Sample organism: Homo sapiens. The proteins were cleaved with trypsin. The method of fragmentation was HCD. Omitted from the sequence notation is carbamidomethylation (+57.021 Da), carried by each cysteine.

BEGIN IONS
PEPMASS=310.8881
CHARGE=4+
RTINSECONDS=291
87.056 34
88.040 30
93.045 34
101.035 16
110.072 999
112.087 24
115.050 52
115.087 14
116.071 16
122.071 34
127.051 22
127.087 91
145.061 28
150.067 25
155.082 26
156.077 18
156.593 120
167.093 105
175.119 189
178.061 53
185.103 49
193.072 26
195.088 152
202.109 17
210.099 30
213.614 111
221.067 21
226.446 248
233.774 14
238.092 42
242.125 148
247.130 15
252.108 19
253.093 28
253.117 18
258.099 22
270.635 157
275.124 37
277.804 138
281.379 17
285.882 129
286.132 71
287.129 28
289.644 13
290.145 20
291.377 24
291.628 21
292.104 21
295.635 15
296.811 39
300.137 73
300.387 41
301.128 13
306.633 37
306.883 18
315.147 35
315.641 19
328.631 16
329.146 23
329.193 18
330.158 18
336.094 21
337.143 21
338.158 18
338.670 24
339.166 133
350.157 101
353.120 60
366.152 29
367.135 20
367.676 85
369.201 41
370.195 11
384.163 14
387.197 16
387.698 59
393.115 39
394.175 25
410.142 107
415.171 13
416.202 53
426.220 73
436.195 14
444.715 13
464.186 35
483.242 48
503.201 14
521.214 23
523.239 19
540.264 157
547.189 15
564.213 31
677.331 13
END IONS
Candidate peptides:
  [+43.0058]-GHDGPGHGGGGHR, 99%
Modified residues: carbamylation on the N-terminus | Elemental formula: C48H69N23O17 | Calculated monoisotopic mass: 1239.5242 Da | Matched intensity: 74% | Protein match: Serine/threonine-protein phosphatase 1 regulatory subunit 10 (PPP1R10, Q96QC0) | Observed mass: 1239.523 Da | Order not fixed by the main ion series: none
Peak identities: Imm-H 110.072, y7^3 226.446, y1 175.119, y6^2 270.635, y6 540.264, GH internal 195.088, y5^2 242.125, y9^3 277.804, y7^2 339.166, y12^4 285.882, y2^2 156.593, y4^2 213.614, b4 410.142, GH-CO internal 167.093, GP-CO internal 127.087, y8^2 367.676, y4 426.220, y12^4 13C 286.132, b3 353.120, y9^2 416.202, GG internal 115.050, y3^2 185.103, y5 483.242, b2 238.092, y3 369.201, y10^3 296.811, p-NH3^4 306.633, GG-CO internal 87.056, b6 564.213, a2 210.099, Imm-D 88.040, HD internal 253.093, GP internal 155.082, Imm-R-NH3 112.087, GHG internal 252.108, y6-NH3 523.239, p-NH3^4 13C 306.883, b1 101.035, y10^2 444.715